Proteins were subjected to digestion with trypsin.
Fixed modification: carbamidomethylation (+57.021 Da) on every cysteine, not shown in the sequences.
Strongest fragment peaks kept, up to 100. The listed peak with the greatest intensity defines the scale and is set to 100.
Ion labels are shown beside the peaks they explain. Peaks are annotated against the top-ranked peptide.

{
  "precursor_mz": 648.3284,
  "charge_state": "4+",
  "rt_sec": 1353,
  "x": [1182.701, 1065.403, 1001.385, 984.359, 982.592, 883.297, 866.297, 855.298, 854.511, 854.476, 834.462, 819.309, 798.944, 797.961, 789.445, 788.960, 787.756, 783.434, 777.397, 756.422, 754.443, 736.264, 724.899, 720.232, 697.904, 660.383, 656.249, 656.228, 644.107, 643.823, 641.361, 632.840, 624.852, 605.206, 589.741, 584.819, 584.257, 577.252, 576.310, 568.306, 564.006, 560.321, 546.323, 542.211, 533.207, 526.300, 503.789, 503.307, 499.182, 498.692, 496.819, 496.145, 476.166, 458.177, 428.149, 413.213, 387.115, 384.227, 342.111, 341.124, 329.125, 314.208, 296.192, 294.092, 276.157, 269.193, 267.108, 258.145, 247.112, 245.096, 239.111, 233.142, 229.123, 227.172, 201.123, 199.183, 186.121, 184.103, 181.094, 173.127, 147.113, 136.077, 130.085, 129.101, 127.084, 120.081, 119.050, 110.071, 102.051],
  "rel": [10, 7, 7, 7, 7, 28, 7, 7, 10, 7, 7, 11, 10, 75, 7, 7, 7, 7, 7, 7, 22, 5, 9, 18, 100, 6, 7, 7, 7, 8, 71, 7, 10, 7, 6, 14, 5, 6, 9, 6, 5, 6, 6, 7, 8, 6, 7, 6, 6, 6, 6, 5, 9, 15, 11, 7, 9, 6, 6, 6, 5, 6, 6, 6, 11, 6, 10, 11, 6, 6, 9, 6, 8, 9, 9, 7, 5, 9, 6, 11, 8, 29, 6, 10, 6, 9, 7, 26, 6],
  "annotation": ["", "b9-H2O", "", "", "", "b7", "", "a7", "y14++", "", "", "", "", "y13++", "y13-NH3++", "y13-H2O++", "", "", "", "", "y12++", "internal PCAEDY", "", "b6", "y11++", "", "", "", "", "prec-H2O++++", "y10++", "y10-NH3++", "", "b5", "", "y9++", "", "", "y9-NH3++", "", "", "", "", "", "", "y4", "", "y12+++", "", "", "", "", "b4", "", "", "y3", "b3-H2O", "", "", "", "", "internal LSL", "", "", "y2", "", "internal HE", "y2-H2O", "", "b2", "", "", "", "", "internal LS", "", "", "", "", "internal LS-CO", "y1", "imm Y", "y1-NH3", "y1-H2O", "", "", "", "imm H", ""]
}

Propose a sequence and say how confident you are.
M[Oxidation]PCAEDYLSLILNRLCVLHEK
P(correct): 0.99

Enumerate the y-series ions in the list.
y1, y2, y3, y4, y9, y10, y11, y12, y13 and y14.

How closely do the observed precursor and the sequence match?
The calculated m/z is 648.3261, so the error is +3.5 ppm.